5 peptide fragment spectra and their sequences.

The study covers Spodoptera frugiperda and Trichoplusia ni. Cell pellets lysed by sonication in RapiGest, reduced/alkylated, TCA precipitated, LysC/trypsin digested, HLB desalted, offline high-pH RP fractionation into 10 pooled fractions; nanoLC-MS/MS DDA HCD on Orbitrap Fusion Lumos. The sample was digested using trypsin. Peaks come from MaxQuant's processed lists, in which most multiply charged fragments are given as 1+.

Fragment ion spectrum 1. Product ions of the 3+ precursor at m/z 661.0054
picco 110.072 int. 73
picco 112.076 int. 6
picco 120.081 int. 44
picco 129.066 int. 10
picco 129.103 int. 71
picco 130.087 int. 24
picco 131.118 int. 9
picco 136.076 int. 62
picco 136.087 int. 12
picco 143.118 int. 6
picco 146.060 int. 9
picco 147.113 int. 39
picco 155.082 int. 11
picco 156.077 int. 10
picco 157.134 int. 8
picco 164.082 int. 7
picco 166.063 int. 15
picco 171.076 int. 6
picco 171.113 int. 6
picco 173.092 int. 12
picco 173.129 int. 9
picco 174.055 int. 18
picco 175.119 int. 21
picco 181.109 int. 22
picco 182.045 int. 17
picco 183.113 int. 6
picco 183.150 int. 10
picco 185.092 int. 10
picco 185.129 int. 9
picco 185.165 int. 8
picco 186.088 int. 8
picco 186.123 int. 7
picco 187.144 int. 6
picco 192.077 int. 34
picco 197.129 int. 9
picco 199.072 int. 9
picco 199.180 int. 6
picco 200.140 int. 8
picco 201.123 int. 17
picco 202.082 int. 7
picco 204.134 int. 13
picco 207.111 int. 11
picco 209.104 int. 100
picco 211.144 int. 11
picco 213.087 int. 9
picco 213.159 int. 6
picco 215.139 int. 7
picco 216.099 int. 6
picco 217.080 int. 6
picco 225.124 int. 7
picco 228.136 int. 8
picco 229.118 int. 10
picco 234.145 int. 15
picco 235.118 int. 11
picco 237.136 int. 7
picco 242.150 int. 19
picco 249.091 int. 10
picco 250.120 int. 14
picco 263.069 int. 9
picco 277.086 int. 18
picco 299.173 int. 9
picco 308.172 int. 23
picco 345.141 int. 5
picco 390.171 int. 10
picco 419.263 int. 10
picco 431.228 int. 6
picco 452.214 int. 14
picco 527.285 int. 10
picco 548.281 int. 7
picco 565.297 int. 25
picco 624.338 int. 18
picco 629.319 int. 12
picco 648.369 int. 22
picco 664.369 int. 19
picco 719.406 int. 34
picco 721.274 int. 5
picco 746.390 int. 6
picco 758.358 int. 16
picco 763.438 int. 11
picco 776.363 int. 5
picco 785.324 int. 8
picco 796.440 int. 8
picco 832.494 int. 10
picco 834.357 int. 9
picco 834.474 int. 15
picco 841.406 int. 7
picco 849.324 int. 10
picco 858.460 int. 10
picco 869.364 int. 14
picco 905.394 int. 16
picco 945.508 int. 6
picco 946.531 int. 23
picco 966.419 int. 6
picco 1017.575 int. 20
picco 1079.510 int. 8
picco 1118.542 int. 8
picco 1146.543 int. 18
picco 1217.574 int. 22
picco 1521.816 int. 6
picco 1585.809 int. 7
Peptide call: M[+15.9949]ELDSEQLANLATQSGKK picked at isotope +2 (good)
Observed mass: 1979.994 Da (M+2 peak)
Residues whose order the peaks leave open: M1-E2, D4-E6, T13-Q14, S15-K17
Labelled peaks: y_1-H2O 129.103 | y_1-NH3 130.087 | y_1 147.113 | b_2-CH4SO 213.087 | a_2 249.091 | b_2 277.086 | b_3 390.171 | y_4 419.263 | y_6 648.369 | y_7 719.406 | b_6 721.274 | y_8 832.494 | b_7 849.324 | y_9 946.531 | y_10 1017.575

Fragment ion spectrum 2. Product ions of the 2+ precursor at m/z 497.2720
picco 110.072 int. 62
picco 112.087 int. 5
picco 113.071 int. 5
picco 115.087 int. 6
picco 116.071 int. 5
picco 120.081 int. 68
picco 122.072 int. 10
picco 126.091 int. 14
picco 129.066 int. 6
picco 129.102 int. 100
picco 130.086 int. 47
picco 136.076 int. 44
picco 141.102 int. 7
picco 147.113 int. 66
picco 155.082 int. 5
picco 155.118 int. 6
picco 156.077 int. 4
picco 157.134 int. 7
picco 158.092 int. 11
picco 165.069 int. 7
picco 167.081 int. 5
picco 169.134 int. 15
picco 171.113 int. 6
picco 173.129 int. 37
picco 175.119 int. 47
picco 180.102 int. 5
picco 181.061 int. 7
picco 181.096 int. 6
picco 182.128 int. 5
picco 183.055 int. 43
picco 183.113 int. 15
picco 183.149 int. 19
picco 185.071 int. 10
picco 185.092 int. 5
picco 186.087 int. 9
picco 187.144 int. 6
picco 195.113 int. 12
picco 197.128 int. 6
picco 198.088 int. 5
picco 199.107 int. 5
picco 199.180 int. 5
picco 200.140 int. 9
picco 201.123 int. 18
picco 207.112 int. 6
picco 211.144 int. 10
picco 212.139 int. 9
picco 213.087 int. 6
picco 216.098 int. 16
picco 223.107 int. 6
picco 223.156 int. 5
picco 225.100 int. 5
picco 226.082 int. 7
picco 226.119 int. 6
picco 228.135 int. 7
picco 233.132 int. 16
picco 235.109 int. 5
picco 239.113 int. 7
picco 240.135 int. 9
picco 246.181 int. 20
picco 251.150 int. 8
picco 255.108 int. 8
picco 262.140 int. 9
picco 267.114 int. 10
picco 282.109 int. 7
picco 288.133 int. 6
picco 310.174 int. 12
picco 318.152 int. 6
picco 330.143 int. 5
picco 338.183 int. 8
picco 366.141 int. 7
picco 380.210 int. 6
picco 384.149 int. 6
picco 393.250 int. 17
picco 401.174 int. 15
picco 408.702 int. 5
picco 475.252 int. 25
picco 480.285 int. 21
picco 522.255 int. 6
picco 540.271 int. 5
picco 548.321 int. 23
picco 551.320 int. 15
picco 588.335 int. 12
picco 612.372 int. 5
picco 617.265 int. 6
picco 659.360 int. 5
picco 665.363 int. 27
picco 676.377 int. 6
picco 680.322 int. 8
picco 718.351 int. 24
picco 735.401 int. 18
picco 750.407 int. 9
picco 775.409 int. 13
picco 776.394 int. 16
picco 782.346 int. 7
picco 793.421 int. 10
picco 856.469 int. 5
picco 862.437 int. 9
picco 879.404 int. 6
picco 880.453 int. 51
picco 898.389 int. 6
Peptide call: ISQNASFVK (firm)
Observed mass: 992.529 Da
Termini: one end was not made by the enzyme
Residues whose order the peaks leave open: none
Labelled peaks: imm. F 120.081 | y_1-H2O 129.102 | y_1-NH3 130.086 | y_1 147.113 | a_2 173.129 | b_2-H2O 183.113 | b_2 201.123 | y_2 246.181 | int. SQN 330.143 | y_3 393.250 | y_4 480.285 | y_5 551.320 | y_6 665.363 | y_7-H2O 775.409 | y_7-NH3 776.394 | y_7 793.421 | y_8-H2O 862.437 | y_8 880.453

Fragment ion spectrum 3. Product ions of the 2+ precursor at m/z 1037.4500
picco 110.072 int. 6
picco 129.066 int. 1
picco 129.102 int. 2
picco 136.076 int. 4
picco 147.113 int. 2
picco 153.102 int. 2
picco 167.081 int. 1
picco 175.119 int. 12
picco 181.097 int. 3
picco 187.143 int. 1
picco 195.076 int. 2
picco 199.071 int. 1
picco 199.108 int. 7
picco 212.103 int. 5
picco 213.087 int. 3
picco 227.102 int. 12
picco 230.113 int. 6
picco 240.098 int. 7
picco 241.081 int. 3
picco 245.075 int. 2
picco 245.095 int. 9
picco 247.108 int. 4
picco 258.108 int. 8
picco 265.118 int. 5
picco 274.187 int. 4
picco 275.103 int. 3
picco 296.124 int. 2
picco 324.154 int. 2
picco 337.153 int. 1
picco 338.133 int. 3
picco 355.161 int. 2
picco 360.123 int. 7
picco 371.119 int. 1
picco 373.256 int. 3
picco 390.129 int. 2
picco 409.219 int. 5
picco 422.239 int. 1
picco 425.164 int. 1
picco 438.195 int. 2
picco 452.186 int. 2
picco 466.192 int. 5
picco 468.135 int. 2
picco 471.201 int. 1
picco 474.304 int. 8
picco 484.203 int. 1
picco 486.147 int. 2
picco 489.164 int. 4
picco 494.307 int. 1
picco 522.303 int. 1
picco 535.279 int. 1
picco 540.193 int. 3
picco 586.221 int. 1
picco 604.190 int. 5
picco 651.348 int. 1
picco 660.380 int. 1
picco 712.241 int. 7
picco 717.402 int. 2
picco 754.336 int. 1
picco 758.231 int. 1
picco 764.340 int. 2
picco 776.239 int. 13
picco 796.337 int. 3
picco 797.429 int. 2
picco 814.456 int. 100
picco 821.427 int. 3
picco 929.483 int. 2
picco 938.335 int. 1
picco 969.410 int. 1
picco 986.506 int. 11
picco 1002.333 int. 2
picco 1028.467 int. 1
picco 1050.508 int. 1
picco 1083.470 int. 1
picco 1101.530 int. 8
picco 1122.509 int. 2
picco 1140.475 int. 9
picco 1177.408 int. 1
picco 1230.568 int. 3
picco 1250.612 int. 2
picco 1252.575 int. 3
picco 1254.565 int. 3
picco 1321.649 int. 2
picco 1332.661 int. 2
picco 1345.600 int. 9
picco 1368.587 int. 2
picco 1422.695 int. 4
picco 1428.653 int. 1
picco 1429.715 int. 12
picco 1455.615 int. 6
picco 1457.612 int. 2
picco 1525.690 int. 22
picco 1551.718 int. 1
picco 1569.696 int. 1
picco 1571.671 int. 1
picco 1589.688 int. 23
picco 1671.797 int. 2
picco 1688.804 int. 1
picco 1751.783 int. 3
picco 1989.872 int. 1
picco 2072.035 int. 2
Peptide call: QEPEPM[+15.9949]DEDGDPGWTVVR picked at isotope +1 (good)
Observed mass: 2072.885 Da (M+1 peak)
Residues whose order the peaks leave open: Q1-E2, P5-M6
Labelled peaks: y_1 175.119 | int. EP-CO 199.108 | int. DP 213.087 | int. EP 227.102 | a_2 230.113 | b_2-H2O 240.098 | b_2-NH3 241.081 | int. DE 245.075 | int. PM[+15.9949] 245.095 | b_2 258.108 | y_2 274.187 | int. PEP 324.154 | b_3-H2O 337.153 | b_3-NH3 338.133 | b_3 355.161 | int. PM[+15.9949]D 360.123 | y_3 373.256 | b_4-H2O 466.192 | y_4 474.304 | b_4 484.203 | int. EPM[+15.9949]D 489.164 | int. PEPM[+15.9949]D 586.221 | int. PM[+15.9949]DED 604.190 | y_5 660.380 | y_6 717.402 | y_7-NH3 797.429 | y_7 814.456 | y_8 929.483 | y_9 986.506 | y_10 1101.530 | y_11 1230.568 | y_12 1345.600 | y_14-CH4SO 1525.690 | y_14-H2O 1571.671 | y_14 1589.688 | y_16-CH4SO 1751.783

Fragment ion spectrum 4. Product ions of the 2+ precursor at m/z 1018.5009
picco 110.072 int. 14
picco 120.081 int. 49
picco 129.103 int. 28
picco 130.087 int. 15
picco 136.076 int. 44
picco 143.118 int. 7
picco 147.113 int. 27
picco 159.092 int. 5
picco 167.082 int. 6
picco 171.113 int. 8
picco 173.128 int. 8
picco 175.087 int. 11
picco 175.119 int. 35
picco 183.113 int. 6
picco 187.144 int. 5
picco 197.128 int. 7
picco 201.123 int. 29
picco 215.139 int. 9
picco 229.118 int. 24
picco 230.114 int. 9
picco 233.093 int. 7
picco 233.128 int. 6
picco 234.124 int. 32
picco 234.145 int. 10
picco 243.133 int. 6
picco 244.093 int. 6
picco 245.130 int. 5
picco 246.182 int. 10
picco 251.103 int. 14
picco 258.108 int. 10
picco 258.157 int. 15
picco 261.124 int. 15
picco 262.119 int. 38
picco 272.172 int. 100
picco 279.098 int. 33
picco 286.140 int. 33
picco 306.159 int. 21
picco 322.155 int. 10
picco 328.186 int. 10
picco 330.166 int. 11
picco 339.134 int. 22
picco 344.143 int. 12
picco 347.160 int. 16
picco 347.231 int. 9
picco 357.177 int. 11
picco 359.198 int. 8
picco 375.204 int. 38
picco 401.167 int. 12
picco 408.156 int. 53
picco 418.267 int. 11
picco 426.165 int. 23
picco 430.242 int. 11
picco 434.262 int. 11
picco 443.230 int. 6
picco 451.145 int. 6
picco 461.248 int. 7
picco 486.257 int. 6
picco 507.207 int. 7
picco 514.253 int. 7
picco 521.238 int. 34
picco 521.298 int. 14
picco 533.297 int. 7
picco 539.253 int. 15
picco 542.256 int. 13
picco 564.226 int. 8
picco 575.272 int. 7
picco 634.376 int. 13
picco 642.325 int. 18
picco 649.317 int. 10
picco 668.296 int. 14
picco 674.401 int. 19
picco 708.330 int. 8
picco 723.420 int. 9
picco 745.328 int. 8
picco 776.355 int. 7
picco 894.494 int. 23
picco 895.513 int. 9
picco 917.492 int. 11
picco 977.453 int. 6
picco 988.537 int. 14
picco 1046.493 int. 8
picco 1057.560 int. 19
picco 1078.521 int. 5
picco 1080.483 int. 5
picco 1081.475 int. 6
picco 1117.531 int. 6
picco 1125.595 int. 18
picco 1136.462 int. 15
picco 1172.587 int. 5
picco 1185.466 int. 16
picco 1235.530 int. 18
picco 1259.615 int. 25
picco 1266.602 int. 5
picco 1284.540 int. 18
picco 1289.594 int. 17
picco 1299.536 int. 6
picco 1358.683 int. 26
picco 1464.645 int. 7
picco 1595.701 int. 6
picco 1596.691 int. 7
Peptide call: YDLDGIVSDYPYLSSLSK picked at isotope +1 (firm)
Observed mass: 2034.987 Da (M+1 peak)
Residues whose order the peaks leave open: Y1-D2, L3-D4, P11-Y12
Labelled peaks: y_1-H2O 129.103 | y_1-NH3 130.087 | imm. Y 136.076 | y_1 147.113 | y_2 234.145 | a_2 251.103 | b_2 279.098 | y_3 347.231 | y_4 434.262 | b_4 507.207 | y_5 521.298 | b_5 564.226 | y_6 634.376 | y_8 894.494 | y_9 1057.560 | y_10 1172.587 | y_11 1259.615 | y_12 1358.683

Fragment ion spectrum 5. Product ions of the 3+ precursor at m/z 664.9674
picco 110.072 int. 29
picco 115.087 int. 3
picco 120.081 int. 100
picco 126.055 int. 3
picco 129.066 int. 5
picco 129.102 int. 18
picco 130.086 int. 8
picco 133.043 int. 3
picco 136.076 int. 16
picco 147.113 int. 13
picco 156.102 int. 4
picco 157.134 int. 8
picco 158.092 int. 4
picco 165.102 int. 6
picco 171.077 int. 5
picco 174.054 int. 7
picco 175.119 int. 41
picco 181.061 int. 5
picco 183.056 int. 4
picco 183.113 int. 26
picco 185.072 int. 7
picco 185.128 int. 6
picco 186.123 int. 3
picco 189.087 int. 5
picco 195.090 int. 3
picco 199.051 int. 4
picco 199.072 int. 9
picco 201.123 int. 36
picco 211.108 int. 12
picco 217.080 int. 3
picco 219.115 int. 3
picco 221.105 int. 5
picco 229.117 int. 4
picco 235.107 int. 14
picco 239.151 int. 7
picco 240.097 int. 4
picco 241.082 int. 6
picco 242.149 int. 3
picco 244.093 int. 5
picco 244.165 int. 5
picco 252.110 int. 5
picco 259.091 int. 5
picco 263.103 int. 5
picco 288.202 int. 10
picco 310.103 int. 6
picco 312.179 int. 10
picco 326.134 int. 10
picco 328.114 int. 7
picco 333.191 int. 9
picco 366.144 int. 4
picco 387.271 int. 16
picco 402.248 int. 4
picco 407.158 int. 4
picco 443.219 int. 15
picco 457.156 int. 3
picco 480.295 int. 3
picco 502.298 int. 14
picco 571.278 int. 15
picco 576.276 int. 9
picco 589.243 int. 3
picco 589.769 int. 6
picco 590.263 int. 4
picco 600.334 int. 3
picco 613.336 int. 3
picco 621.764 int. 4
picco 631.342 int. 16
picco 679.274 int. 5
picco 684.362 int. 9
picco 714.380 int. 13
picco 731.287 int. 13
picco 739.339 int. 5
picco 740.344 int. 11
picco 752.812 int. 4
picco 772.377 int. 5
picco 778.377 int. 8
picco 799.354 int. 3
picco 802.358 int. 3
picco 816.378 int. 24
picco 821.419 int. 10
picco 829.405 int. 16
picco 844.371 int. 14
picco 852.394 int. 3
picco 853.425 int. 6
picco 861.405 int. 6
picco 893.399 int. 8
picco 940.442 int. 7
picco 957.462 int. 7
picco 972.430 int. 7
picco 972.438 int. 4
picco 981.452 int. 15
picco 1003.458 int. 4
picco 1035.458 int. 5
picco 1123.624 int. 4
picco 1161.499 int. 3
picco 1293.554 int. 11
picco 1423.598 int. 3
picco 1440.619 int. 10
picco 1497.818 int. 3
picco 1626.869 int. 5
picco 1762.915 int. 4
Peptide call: FW[+31.9898]NHGGLQQDM[+15.9949]EDVLR (good)
Observed mass: 1991.880 Da
Residues whose order the peaks leave open: F1-W2, N3-G6
Labelled peaks: imm. H 110.072 | imm. F 120.081 | y_1-NH3 158.092 | y_1 175.119 | int. HGG 252.110 | y_2 288.202 | b_2 366.144 | y_3 387.271 | y_4 502.298 | y_5 631.342 | y_6-CH4SO 714.380 | b_6 731.287 | y_6 778.377 | a_7 816.378 | y_7-CH4SO 829.405 | b_7 844.371 | y_7 893.399 | y_8-CH4SO 957.462 | b_8 972.430 | y_8-H2O 1003.458